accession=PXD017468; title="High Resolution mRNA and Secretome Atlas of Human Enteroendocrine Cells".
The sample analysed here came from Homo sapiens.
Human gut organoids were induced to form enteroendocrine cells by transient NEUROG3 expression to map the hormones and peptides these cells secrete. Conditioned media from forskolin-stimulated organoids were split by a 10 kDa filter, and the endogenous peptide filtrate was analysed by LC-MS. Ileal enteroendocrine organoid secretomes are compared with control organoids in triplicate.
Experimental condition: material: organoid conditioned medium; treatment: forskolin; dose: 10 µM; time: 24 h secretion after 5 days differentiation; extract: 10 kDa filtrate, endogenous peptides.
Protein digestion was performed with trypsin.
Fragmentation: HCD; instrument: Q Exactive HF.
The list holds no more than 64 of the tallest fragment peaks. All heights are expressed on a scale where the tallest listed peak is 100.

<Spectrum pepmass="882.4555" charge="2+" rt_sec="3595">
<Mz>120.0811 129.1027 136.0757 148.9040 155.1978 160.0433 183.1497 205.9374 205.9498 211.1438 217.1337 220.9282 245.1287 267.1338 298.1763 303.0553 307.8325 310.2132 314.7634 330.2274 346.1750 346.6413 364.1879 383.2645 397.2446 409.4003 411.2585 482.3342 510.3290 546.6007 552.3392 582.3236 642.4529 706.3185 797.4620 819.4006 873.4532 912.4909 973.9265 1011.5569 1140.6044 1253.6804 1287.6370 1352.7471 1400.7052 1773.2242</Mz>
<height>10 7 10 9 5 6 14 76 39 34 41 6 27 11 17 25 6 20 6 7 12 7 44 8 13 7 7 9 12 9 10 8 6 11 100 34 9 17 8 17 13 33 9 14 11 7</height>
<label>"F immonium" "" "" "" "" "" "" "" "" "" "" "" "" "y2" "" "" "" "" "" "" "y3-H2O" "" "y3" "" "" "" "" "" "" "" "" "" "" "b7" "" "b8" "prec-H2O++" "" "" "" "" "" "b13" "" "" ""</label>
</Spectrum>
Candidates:
1. DGIEPGHIPGTVNIPFT: probable, 85%
Mods: none | Calculated monoisotopic mass: 1762.8890 Da | Backbone bonds with an ion: 5 of 16 | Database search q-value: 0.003 | Protein: 3-mercaptopyruvate sulfurtransferase (MPST, P25325) | Location: 198-214 | Taxon: Homo sapiens | Specificity: one end was not made by the enzyme | Order taken from the database: D1-H7, P9-N13, F16-T17